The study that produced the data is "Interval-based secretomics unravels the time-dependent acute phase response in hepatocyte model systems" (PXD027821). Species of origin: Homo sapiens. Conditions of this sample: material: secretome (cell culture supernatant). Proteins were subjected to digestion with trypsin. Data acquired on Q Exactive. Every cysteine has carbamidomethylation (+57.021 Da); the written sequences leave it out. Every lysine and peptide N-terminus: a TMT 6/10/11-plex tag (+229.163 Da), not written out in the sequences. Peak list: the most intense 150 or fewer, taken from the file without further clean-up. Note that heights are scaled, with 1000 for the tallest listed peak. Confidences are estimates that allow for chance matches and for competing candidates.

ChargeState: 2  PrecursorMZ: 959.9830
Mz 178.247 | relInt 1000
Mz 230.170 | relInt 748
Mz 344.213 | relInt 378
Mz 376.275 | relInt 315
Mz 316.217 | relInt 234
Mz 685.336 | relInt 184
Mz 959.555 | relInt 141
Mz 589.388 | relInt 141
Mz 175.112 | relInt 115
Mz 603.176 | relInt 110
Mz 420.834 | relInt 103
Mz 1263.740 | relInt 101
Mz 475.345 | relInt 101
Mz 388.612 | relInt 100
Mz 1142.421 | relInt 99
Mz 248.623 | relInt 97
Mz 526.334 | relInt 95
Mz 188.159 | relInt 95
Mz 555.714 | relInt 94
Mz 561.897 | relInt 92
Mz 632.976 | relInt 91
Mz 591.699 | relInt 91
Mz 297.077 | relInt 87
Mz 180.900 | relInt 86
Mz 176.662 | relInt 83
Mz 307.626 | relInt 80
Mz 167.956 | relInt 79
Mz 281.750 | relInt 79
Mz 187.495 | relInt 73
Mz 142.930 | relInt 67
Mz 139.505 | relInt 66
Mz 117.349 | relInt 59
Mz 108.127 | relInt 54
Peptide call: NPEDLECNENVK
Estimated confidence: highly likely
Also possible: none close
Modified residues: only the fixed ones
Elemental formula: C74[13C]8H133N19[15N]2O29S
Calculated monoisotopic mass: 1917.9508 Da
Precursor mass error: +0.3 ppm
Explained intensity: 39%
Backbone bonds with an ion: 5 of 11
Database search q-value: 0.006
Protein match: Histone-lysine N-methyltransferase SETD2 (SETD2, Q9BYW2)
Residues: 2526-2537
Protein's organism: Homo sapiens
Measured neutral mass: 1917.951 Da
Order not shown by the fragments: P2-D4, L5-E9
Identified fragments:
  230.170 whole tag
  344.213 b1
  376.275 y1
  316.217 a1
  685.336 b4
  589.388 y3
  475.345 y2